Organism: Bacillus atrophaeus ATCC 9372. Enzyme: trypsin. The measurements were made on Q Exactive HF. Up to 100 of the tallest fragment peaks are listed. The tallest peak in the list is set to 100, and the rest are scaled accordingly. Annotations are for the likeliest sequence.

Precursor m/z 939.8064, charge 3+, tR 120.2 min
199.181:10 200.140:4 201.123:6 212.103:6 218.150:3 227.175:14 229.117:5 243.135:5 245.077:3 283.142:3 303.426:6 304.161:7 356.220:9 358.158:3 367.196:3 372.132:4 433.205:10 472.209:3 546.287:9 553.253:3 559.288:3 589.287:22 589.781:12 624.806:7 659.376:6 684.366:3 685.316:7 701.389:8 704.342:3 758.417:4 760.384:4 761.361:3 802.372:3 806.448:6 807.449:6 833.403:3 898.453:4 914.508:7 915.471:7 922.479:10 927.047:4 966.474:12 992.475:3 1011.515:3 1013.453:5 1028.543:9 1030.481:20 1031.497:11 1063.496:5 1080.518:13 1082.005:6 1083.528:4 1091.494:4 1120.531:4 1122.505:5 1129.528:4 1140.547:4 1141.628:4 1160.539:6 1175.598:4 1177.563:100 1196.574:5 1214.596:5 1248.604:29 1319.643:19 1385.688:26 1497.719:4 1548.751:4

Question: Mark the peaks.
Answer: 304.161 = y2 +ER | 433.205 = y3 +E | 546.287 = y4 +I | 659.376 = y5 +I | 806.448 = y6 +F | 966.474 = y7 +C(cam) | 1080.518 = y8 +N | 1177.563 = y9 +P | 589.287 = y9^2 | 1248.604 = y10 +A | 624.806 = y10^2 | 1319.643 = y11 +A | 227.175 = b2 +LL | 356.220 = b3 +E | 701.389 = b6 +PTF | 758.417 = b7 +G | 914.508 = b9 +GV | 1028.543 = b10 +N | 1141.628 = b11 +L | 1385.688 = b13 +ED | 1063.496 = y8-NH3 | 1160.539 = y9-NH3 | 1011.515 = b10-NH3 | 199.181 = a2 | 201.123 = internal DI-CO | 212.103 = internal PN | 229.117 = internal DI | 243.135 = internal LE | 245.077 = internal ED | 283.142 = internal APN | 372.132 = internal PNC(cam) | 559.288 = internal PTFGGV | 807.449 = y6 isotope

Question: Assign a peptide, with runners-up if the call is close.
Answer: LLEPTFGGVNLEDIAAPNC(cam)FIIEER
Reliability: 99%

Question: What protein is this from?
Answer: NADP-dependent malic enzyme (Conversion of malate into pyruvate) (BATR1942_12395, A0ABN3ZC88), residues 122 to 146.

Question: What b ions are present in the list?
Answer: b2, b3, b6, b7, b9, b10, b11 and b13.

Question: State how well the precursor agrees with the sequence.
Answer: That is an error of -2.9 ppm, since the calculated m/z is 939.8091.

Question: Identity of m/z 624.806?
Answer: m/z: 624.806 | Ion: y10^2 | Description: the last 10 residues (APNCFIIEER), charge 2+